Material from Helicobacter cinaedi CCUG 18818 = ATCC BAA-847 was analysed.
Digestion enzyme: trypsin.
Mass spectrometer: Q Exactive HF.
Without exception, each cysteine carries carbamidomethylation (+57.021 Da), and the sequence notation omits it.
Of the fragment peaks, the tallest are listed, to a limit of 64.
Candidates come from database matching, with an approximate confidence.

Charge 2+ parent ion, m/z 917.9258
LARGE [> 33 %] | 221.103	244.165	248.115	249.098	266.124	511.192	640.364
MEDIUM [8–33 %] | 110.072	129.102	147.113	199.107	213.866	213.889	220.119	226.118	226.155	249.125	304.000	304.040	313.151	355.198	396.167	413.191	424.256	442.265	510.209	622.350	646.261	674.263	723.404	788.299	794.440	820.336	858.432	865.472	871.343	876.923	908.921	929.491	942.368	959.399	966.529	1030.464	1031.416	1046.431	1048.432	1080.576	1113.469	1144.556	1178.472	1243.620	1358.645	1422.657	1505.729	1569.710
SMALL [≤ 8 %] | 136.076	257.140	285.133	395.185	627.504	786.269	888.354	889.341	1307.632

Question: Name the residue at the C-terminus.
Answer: Residue: lysine (K).

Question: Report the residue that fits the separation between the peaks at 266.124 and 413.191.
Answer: A residue mass of 147.068, that of phenylalanine (F), matches the observed gap of 147.067.

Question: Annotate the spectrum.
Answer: 110.072 -> Imm-H | 129.102 -> y1-H2O | 136.076 -> Imm-Y | 147.113 -> y1 | 199.107 -> internal-PT | 226.155 -> y2-H2O | 244.165 -> y2 | 248.115 -> b2-H2O | 249.098 -> b2-NH3 | 257.140 -> internal-HF-CO | 266.124 -> b2 | 285.133 -> internal-HF | 395.185 -> b3-H2O | 396.167 -> b3-NH3 | 413.191 -> b3 | 424.256 -> y4-H2O | 442.265 -> y4 | 510.209 -> b4-H2O | 511.192 -> b4-NH3 | 622.350 -> y6-H2O | 640.364 -> y6 | 674.263 -> b5-NH3 | 723.404 -> y7-CH4SO | 788.299 -> b6-NH3 | 794.440 -> y8-CH4SO | 858.432 -> y8 | 865.472 -> y9-CH4SO | 888.354 -> b7-H2O | 889.341 -> b7-NH3 | 908.921 -> precursor-H2O²⁺ | 929.491 -> y9 | 959.399 -> b8-H2O | 966.529 -> y10-CH4SO | 1031.416 -> b9-NH3 | 1048.432 -> b9 | 1144.556 -> y11 | 1178.472 -> b10-NH3 | 1243.620 -> y12-CH4SO | 1307.632 -> y12 | 1422.657 -> y13 | 1505.729 -> y14-CH4SO | 1569.710 -> y14

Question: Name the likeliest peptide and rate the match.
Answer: QHFDYNTAAM(+15.99)PTPTPK (prob. 99%)

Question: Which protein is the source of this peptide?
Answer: 50 kDa outer membrane protein (HCCG_01314, A0ABN0BB14), residues 428 to 443; the same sequence is also encoded elsewhere (other genes: 1).